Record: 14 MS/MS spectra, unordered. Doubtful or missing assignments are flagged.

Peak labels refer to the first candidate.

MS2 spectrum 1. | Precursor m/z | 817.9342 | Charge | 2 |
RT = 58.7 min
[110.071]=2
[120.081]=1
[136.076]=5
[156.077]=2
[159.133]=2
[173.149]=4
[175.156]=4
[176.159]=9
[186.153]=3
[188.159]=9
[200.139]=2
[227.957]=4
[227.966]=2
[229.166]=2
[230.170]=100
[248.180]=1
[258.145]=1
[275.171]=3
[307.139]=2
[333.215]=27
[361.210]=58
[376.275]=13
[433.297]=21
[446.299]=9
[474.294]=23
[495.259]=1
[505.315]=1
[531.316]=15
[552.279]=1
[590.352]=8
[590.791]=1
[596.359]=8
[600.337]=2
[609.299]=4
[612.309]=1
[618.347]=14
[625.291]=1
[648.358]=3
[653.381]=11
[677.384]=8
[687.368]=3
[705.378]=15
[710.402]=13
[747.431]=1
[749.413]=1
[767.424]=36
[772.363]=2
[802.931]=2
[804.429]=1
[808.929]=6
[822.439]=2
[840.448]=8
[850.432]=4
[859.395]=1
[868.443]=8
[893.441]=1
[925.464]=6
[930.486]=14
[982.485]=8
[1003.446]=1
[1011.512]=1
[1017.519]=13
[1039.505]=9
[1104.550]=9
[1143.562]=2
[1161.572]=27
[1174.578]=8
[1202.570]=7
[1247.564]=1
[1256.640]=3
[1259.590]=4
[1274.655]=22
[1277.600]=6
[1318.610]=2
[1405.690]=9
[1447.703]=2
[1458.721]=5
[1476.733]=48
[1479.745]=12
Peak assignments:
- y1 +K(+229.16), 376.275
- y2 +G, 433.297
- y3 +Y, 596.359
- y4 +G, 653.381
- y5 +G, 710.402
- y6 +G, 767.424
- y7 +Y, 930.486
- y8 +S, 1017.519
- y9 +S, 1104.550
- y10 +G, 1161.572
- y11 +L, 1274.655
- b1 +(+229.16)-M, 361.210
- b2 +L, 474.294
- b3 +G, 531.316
- b4 +S, 618.347
- b5 +S, 705.378
- b6 +Y, 868.443
- b7 +G, 925.464
- b8 +G, 982.485
- b9 +G, 1039.505
- b10 +Y, 1202.570
- b11 +G, 1259.590
- y10-H2O, 1143.562
- y11-H2O, 1256.640
- b4-H2O, 600.337
- b5-H2O, 687.368
- b6-H2O, 850.432
- a1, 333.215
- a2, 446.299
- a4, 590.352
- a5, 677.384
- a6, 840.448
- a9, 1011.512
- a10, 1174.578
- parent-H2O^2, 808.929
- int LGS, 258.145
- Y immonium, 136.076
- intact tag, 230.170
Peptide call: (+229.16)-MLGSSYGGGYGK(+229.16)
Estimated confidence: 90%

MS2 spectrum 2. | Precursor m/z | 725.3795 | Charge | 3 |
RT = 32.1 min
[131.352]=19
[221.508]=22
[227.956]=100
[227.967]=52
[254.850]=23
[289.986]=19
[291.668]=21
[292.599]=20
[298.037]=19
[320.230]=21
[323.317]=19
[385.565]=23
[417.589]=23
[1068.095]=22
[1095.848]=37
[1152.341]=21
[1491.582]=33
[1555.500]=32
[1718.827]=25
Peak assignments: none made
Peptide call: no peptide assigned

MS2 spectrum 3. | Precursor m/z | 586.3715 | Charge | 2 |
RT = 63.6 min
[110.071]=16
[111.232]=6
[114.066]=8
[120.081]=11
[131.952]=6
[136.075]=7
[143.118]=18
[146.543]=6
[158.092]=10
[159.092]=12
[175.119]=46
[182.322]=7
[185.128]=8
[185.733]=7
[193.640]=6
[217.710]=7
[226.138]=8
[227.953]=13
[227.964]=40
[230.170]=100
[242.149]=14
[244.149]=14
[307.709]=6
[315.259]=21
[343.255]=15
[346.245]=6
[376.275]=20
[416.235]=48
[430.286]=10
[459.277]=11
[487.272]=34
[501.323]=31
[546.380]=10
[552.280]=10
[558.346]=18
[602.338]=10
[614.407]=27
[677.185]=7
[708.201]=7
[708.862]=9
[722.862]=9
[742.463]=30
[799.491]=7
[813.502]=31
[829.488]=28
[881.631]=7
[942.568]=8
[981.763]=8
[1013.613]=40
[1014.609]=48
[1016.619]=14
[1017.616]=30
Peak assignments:
- y1 +R, 175.119
- y8, 829.488
- b1 +(+229.16)-I, 343.255
- b2 +S, 430.286
- b3 +A, 501.323
- b4 +I, 614.407
- b5 +Q, 742.463
- b6 +A, 813.502
- y1-NH3, 158.092
- a1, 315.259
- intact tag, 230.170
Peptide call: (+229.16)-ISAIQAIAR
Estimated confidence: 90%

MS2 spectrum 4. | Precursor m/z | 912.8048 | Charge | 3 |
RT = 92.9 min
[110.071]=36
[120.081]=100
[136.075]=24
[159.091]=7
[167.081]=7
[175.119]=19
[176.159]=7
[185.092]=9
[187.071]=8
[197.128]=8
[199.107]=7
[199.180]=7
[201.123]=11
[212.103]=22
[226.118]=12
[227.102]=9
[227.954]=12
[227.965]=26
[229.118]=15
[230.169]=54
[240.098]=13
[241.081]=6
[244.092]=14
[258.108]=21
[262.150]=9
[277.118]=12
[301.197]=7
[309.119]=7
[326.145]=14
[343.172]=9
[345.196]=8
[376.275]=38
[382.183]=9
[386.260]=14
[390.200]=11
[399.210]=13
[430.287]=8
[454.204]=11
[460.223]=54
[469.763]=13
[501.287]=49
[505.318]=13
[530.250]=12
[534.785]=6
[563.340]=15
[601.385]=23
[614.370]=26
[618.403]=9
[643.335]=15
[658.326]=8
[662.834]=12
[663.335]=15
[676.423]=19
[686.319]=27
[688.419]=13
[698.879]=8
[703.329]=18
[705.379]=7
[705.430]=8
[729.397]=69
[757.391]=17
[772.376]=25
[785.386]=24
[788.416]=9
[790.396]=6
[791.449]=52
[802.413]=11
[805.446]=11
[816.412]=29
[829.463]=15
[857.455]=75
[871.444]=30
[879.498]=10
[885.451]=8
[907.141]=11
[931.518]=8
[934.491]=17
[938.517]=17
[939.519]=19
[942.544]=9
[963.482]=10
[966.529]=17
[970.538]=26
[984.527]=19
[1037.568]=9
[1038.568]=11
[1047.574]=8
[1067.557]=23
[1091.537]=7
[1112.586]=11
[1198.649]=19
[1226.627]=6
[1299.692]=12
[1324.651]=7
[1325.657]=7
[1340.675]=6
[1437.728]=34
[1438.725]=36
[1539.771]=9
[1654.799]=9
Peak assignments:
- y1 +K(+229.16), 376.275
- y3 +PQ, 601.385
- y3^2, 301.197
- y4 +S, 688.419
- y6 +GW, 931.518
- b2 +(+229.16)-LS, 430.287
- b5 +PMF, 805.446
- b6 +E, 934.491
- b7 +L, 1047.574
- F immonium, 120.081
- W immonium, 159.091
- intact tag, 230.169
Peptide call: (+229.16)-LSPMFELSQDAEEVGWSPQK(+229.16)
Estimated confidence: 85%
Competing matches: another sequence or form (confidence 15%)

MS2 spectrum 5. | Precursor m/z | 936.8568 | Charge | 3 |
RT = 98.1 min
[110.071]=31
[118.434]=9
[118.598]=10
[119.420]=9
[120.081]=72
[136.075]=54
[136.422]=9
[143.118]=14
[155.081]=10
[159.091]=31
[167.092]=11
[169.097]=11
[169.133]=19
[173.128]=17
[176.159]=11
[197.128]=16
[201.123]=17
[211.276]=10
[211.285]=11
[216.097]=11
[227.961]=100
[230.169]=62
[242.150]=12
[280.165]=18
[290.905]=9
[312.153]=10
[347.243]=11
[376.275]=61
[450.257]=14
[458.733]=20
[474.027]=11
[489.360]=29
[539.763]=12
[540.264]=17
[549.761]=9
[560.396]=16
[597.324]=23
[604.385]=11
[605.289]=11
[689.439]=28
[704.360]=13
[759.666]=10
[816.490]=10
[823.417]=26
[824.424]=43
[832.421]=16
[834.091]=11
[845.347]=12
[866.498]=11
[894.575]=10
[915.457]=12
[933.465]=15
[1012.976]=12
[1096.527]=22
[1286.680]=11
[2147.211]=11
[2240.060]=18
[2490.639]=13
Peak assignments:
- y1 +K(+229.16), 376.275
- y2 +L, 489.360
- y3 +A, 560.396
- y4 +E, 689.439
- b3 +(+229.16)-TNC(+57.02), 605.289
- b4 +V, 704.360
- b5 +Q, 832.421
- b6 +T, 933.465
- b7 +Y, 1096.527
- b6-H2O, 915.457
- Y immonium, 136.075
- intact tag, 230.169
Peptide call: (+229.16)-TNC(+57.02)VQTYLGLDTLGIQLEALK(+229.16)
Estimated confidence: 90%

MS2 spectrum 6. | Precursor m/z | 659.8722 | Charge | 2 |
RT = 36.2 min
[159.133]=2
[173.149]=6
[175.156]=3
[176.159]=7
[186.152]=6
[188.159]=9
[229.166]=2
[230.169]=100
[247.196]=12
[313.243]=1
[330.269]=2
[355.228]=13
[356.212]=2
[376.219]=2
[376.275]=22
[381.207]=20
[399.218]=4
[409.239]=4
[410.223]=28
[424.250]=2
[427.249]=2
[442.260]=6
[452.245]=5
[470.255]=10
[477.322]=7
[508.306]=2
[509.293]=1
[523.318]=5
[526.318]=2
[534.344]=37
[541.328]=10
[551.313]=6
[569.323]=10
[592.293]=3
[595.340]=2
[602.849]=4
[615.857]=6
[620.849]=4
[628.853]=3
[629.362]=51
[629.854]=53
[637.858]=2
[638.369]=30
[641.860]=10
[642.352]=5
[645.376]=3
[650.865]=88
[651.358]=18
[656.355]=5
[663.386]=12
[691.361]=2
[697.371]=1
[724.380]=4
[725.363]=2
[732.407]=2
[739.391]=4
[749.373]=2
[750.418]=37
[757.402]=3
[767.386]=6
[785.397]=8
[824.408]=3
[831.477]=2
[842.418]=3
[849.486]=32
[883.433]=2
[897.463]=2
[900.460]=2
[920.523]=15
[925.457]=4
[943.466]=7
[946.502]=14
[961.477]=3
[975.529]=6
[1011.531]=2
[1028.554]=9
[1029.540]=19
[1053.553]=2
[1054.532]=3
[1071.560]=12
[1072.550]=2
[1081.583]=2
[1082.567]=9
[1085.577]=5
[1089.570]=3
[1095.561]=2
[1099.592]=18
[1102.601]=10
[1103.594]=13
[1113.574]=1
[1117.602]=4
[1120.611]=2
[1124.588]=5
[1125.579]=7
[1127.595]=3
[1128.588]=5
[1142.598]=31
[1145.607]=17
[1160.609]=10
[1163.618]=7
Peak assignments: none made
Peptide call: unidentified

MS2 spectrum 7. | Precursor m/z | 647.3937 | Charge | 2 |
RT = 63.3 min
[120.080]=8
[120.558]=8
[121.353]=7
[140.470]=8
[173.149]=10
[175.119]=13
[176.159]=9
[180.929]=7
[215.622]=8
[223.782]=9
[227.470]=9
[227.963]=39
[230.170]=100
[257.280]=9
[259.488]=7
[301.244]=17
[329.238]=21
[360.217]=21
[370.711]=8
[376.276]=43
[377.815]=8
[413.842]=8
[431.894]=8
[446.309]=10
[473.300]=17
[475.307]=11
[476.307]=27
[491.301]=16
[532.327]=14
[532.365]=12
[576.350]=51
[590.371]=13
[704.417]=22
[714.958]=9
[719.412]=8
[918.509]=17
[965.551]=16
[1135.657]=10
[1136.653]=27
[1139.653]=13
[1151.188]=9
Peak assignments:
- y1 +K(+229.16), 376.276
- y2 +D, 491.301
- y3 +V, 590.371
- y4 +E, 719.412
- y6 +FV, 965.551
- b1 +(+229.16)-V, 329.238
- b2 +F, 476.307
- b4 +VE, 704.417
- b6 +VD, 918.509
- a1, 301.244
- F immonium, 120.080
- intact tag, 230.170
Peptide call: (+229.16)-VFVEVDK(+229.16)
Estimated confidence: 95%

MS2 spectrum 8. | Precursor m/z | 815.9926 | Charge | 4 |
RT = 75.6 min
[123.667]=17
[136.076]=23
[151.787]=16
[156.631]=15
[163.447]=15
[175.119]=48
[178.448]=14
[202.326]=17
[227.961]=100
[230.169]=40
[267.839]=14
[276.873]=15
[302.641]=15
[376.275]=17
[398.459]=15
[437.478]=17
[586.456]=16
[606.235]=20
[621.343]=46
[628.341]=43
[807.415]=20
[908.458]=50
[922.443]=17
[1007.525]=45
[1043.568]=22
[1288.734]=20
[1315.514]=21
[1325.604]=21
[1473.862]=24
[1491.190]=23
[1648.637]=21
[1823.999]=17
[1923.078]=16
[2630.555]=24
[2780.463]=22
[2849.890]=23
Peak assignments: none made
Peptide call: no reliable match

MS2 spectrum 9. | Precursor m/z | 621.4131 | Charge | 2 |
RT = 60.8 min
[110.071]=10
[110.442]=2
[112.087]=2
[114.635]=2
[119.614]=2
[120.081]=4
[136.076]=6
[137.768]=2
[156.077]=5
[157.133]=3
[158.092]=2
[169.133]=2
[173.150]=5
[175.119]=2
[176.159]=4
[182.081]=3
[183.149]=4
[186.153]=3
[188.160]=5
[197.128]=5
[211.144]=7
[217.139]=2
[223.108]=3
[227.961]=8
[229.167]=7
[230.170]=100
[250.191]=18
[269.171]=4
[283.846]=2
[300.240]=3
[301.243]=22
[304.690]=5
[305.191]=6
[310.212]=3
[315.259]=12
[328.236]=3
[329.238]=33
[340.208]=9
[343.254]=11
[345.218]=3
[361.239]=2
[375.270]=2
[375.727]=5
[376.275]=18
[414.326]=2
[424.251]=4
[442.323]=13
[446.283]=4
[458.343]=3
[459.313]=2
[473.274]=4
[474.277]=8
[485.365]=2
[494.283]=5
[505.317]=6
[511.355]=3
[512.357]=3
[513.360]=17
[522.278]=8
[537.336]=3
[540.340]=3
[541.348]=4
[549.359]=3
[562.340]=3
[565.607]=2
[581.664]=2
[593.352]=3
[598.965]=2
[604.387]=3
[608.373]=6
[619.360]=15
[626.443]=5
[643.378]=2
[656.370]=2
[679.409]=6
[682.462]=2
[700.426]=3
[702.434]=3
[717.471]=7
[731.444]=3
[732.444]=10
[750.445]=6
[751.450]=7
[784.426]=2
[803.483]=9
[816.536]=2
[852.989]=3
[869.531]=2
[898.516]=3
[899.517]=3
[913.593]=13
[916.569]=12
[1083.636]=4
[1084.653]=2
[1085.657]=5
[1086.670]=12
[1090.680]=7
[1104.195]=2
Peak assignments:
- y1 +K(+229.16), 376.275
- y2 +E, 505.317
- y3 +V, 604.387
- y4 +I, 717.471
- y5 +V, 816.536
- y6 +P, 913.593
- b1 +(+229.16)-V, 329.238
- a1, 301.243
- intact tag, 230.170
Peptide call: (+229.16)-VPVIVEK(+229.16)
Estimated confidence: 90%

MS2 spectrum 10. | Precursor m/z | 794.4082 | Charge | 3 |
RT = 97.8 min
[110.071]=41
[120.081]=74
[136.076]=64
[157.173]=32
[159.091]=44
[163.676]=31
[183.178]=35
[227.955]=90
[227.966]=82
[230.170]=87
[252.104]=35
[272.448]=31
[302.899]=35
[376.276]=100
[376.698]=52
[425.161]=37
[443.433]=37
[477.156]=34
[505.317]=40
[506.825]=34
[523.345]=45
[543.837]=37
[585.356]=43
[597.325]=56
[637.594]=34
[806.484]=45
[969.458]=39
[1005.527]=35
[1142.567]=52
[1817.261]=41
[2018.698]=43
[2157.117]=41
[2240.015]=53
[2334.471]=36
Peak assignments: none made
Peptide call: none found

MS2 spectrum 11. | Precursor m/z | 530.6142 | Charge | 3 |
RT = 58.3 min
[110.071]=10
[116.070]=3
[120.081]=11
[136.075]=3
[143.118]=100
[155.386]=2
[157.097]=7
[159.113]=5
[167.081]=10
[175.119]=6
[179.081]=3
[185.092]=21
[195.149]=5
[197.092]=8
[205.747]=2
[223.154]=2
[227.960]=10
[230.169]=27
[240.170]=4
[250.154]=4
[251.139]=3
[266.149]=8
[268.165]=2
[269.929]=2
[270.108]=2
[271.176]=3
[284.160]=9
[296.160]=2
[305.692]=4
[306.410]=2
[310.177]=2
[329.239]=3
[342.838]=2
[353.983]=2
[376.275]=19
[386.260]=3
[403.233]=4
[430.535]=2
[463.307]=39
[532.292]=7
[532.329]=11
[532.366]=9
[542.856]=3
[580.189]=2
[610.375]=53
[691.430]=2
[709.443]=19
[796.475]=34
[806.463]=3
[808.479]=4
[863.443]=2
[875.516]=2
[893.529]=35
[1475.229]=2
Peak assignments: none made
Peptide call: not identified

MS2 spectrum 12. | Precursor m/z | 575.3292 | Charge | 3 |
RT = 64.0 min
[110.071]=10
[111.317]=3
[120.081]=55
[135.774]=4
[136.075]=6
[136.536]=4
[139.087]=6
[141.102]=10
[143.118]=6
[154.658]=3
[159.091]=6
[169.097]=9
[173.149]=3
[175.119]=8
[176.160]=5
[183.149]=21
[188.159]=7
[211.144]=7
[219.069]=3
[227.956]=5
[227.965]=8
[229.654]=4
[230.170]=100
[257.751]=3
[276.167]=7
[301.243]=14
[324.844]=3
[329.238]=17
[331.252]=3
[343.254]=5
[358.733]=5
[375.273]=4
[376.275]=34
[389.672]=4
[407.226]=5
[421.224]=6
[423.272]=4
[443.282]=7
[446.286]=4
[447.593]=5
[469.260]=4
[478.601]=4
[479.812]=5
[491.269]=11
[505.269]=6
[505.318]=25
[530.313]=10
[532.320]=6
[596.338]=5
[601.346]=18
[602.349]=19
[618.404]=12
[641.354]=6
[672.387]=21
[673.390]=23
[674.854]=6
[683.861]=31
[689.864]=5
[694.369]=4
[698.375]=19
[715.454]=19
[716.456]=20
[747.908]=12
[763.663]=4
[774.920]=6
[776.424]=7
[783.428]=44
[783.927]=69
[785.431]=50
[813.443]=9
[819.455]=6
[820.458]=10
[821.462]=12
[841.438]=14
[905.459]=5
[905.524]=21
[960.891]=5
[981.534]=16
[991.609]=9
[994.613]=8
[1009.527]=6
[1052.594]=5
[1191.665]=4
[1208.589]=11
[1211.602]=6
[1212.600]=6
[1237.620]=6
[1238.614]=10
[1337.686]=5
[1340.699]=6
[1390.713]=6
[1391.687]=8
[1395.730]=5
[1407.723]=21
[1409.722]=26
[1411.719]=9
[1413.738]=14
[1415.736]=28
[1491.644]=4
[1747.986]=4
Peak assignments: none made
Peptide call: no reliable match

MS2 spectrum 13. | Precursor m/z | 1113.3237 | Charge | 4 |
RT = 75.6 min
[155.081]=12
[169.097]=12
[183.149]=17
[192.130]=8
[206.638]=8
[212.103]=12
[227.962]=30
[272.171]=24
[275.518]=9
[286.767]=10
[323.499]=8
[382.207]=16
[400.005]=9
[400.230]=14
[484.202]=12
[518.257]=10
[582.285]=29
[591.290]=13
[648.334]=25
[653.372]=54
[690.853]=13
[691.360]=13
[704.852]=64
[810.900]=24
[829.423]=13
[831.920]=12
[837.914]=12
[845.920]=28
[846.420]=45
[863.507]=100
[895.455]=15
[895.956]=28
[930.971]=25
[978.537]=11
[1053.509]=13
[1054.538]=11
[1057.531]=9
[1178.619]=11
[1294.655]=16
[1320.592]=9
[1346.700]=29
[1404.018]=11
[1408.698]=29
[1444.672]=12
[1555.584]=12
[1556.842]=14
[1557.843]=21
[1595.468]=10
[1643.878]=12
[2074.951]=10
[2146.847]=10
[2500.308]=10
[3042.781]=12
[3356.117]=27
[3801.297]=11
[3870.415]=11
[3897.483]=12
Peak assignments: none made
Peptide call: none found

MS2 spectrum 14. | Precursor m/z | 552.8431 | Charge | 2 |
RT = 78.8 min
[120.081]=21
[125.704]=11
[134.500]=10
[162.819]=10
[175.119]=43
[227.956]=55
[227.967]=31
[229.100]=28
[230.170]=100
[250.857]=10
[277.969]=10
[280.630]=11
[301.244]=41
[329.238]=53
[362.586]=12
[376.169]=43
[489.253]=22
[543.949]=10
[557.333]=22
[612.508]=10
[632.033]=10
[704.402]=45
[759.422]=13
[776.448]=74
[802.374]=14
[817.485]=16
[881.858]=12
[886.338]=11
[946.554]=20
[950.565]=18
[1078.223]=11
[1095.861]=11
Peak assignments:
- y1 +R, 175.119
- y6, 776.448
- b1 +(+229.16)-V, 329.238
- b3 +PM, 557.333
- b4 +F, 704.402
- b5 +I, 817.485
- y6-NH3, 759.422
- a1, 301.244
- int PM, 229.100
- int PMF, 376.169
- int PMFI, 489.253
- F immonium, 120.081
- intact tag, 230.170
Peptide call: (+229.16)-VPMFIIR
Estimated confidence: 80%
Competing matches: another sequence or form (confidence 20%)

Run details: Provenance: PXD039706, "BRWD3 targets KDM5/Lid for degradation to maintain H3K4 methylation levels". The sample originates from Drosophila melanogaster. Conditions of this sample: material: embryos; time: 18-24 h after egg laying; extract: anti-HA immunoprecipitation; mixed conditions: BRWD3-HA IP and Oregon-R control IP, 3 replicates each. The protease used was trypsin. Instrument = Orbitrap Fusion; fragmentation = HCD.